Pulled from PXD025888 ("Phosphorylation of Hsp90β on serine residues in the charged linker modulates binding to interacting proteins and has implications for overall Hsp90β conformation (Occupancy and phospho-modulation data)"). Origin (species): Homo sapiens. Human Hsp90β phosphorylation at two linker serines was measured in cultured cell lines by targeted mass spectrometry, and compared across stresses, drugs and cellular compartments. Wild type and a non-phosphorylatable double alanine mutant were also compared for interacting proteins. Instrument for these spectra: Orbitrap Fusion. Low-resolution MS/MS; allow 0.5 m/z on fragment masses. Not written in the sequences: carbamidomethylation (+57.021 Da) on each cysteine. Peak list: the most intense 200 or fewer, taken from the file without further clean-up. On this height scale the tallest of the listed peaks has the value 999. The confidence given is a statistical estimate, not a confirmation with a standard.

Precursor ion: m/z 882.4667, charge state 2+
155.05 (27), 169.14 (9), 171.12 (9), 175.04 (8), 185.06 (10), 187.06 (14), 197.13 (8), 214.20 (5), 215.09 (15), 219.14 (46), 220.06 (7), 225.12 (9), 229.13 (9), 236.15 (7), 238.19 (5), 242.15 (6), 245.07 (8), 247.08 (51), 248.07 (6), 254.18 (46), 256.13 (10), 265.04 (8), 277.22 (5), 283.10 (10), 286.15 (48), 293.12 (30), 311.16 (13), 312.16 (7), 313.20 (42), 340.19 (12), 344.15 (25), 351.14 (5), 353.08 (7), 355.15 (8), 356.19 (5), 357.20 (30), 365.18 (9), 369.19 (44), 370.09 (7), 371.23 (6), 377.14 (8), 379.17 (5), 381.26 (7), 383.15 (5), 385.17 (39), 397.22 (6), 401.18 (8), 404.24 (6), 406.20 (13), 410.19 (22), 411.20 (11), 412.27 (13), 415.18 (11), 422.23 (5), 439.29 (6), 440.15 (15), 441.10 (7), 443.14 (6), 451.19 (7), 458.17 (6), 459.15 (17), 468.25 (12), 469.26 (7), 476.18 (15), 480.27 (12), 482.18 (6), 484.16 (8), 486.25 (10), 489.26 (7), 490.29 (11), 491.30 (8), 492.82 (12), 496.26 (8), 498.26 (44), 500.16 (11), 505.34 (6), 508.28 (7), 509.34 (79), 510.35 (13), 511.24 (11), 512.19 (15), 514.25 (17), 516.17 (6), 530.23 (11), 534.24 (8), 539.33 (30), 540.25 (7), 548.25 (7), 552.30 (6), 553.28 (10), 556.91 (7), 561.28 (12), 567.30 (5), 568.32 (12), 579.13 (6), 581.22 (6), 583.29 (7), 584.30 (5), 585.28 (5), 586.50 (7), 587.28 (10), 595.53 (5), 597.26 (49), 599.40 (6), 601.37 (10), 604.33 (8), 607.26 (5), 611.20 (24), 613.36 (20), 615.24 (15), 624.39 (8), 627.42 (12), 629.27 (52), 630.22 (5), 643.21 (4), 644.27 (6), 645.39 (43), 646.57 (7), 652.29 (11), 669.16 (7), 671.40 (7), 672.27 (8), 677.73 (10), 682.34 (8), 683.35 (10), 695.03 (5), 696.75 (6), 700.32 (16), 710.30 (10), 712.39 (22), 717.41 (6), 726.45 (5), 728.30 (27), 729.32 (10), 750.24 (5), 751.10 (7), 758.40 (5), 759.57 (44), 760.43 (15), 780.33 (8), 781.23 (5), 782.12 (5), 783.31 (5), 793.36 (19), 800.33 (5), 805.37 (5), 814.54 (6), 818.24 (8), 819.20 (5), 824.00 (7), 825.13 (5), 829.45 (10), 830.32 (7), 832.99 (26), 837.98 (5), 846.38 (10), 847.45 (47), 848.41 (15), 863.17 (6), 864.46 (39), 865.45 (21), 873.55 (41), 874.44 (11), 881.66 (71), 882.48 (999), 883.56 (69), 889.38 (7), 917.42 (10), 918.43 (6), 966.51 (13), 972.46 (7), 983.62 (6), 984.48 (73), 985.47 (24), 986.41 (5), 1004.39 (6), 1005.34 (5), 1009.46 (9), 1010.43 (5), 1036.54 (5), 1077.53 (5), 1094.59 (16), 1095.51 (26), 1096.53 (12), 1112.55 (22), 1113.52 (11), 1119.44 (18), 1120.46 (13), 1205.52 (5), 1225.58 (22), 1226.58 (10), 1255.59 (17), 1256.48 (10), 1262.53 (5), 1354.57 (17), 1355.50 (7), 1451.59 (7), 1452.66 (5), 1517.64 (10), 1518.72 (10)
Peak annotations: 155.05 y1 +K(+8.01), 256.13 y2 +T, 313.20 y3 +G, 412.27 y4 +V, 509.34 y5 +P, 645.39 y6 +K(+8.01), 760.43 y7 +D, 847.45 y8 +S, 984.48 y9 +H, 492.82 y9²⁺, 1112.55 y10 +Q, 556.91 y10²⁺, 1225.58 y11 +L, 613.36 y11²⁺, 759.57 y13²⁺ +YE, 832.99 y14²⁺ +F, 247.08 b2 +VF, 410.19 b3 +Y, 539.33 b4 +E, 652.29 b5 +L, 780.33 b6 +Q, 917.42 b7 +H, 1004.39 b8 +S, 1119.44 b9 +D, 1255.59 b10 +K(+8.01), 238.19 y2-H2O, 627.42 y6-H2O, 829.45 y8-H2O, 966.51 y9-H2O, 1094.59 y10-H2O, 229.13 b2-H2O, 219.14 a2, 873.55 parent-H2O²⁺, 510.35 y5 13C, 540.25 b4 13C, 646.57 y6 13C, 781.23 b6 13C, 830.32 y8-H2O 13C, 848.41 y8 13C, 918.43 b7 13C, 985.47 y9 13C, 1005.34 b8 13C, 1113.52 y10 13C, 1120.46 b9 13C, 1226.58 y11 13C, 1256.48 b10 13C
Top hit: VFYELQHSDK(+8.01)PVGTK(+8.01)
Match confidence: high
Other contenders: nothing close
Modifications: a heavy SILAC label on K10 and a heavy SILAC label on K15 | Monoisotopic mass: 1762.9225 Da | Precursor error: -2.1 ppm | Matched intensity: 26% | Backbone bonds with an ion: 14 of 14 | Protein match: Ubiquitin carboxyl-terminal hydrolase 7 (USP7, Q93009) | Location: 263-277 | Species: Homo sapiens | Order not shown by the fragments: none